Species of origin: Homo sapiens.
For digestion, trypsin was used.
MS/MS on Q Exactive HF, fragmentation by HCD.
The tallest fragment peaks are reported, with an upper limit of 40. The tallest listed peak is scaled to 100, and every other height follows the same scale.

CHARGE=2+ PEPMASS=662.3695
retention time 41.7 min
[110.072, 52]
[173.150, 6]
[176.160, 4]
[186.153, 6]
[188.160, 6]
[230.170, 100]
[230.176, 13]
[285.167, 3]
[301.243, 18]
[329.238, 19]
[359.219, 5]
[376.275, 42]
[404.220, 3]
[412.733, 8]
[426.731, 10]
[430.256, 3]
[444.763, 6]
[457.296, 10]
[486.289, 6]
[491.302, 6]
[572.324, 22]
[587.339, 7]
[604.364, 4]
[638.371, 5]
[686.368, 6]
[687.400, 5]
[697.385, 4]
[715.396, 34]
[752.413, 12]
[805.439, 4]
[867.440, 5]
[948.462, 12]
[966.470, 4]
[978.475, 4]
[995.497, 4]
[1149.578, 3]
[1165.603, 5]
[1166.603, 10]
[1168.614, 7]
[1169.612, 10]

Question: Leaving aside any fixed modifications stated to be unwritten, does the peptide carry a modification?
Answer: Yes - a TMT 6/10/11-plex tag on the N-terminus and a TMT 6/10/11-plex tag on K7.

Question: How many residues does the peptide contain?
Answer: Length: 7 residues.

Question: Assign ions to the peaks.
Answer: 230.170: intact tag, 301.243: a1, 329.238: b1, 376.275: y1, 457.296: b2, 491.302: y2, 572.324: b3, 638.371: y3, 686.368: b4, 752.413: y4, 867.440: y5, 948.462: b6, 978.475: y6-NH3, 995.497: y6

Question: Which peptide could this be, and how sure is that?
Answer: [TMT6plex]-VQDNFDK[TMT6plex]
Match confidence: confident, 99%
Other candidates: none

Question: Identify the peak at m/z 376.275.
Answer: The ion observed at m/z 376.275 is y1. It represents the last residue (K), charge 1+.